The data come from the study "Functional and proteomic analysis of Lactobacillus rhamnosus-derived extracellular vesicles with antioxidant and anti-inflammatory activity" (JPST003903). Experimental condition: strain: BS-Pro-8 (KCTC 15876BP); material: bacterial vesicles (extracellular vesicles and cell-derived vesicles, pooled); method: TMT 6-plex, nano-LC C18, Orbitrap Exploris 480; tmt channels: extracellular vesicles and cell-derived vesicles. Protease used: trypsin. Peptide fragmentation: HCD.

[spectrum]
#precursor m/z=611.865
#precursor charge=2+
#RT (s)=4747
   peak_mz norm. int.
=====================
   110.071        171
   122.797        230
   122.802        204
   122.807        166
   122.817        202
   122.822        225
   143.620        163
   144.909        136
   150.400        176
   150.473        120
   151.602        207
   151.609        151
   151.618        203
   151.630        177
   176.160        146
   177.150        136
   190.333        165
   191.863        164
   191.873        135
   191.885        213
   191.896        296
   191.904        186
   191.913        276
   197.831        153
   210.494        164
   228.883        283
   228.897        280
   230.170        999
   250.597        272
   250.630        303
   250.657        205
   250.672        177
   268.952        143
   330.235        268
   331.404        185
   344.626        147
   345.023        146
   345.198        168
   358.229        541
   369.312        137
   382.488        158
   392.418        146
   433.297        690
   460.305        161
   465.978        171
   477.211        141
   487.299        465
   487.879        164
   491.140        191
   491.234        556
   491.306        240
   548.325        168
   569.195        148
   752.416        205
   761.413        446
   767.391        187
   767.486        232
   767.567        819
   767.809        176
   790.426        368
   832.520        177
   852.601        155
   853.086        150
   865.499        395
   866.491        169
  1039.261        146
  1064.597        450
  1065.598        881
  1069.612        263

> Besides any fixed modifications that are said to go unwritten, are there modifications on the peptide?
Yes, namely a TMT 6/10/11-plex tag on the N-terminus and a TMT 6/10/11-plex tag on K7.

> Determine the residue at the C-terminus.
Lysine, K.

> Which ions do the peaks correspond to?
y2 433.297 | y3 548.325 | y5 752.416 | y6 865.499 | b1 358.229 | b5 790.426 | a1 330.235 | tag ion 230.170

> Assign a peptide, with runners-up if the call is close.
- (tmt)-QLGFDGK(tmt) [probable]

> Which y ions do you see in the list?
y2, y3, y5 and y6.

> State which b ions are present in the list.
b1 and b5.

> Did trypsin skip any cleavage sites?
No site was missed.